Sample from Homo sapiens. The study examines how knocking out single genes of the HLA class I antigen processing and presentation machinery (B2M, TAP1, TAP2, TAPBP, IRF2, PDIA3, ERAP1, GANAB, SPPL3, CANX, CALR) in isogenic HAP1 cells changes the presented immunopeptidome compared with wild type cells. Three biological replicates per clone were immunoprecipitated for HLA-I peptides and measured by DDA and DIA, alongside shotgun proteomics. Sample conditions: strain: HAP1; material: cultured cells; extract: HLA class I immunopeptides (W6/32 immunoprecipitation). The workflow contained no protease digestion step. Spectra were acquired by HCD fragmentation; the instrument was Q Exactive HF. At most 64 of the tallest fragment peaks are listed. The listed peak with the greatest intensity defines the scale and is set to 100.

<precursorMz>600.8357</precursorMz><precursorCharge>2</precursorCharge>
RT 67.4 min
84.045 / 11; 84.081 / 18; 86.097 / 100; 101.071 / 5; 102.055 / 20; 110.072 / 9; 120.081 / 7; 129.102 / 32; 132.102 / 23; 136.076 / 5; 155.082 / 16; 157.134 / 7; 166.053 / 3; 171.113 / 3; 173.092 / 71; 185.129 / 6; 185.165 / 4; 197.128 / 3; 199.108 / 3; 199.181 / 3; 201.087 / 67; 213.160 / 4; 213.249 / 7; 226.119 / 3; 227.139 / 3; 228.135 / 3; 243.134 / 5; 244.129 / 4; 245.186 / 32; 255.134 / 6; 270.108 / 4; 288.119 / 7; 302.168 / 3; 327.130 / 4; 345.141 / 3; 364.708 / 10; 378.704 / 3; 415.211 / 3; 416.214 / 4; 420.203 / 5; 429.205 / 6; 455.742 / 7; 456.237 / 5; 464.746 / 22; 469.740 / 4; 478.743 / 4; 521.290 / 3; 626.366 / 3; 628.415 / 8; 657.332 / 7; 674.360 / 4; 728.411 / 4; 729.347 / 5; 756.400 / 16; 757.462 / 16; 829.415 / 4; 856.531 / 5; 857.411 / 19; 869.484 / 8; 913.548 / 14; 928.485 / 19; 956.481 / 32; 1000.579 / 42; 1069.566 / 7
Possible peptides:
  AESGVERQVLL, probability 99%
Precursor error: +4.9 ppm
Intensity explained: 70%
Backbone bonds with an ion: 9 of 10
Protein: Proteasome subunit beta type-6 (PSMB6, P28072)
Residues: 214-224
Organism: Homo sapiens
Measured neutral mass: 1199.657 Da
Stretches of unproven order: A1-E2
Annotated peaks: 84.045 imm. E-H2O | 86.097 imm. L/I | 101.071 imm. Q | 102.055 imm. E | 132.102 y1 | 173.092 a2 | 185.165 VL-CO internal | 201.087 b2 | 213.160 VL internal | 226.119 SGV-H2O internal | 228.135 QV internal | 244.129 SGV internal | 245.186 y2 | 270.108 b3-H2O | 288.119 b3 | 327.130 b4-H2O | 345.141 b4 | 420.203 b8-H2O²⁺ | 429.205 b8²⁺ | 469.740 b9-H2O²⁺ | 478.743 b9²⁺ | 628.415 y5 | 729.347 b7 | 757.462 y6 | 829.415 a8 | 856.531 y7 | 857.411 b8 | 913.548 y8 | 928.485 a9 | 956.481 b9 | 1000.579 y9 | 1069.566 b10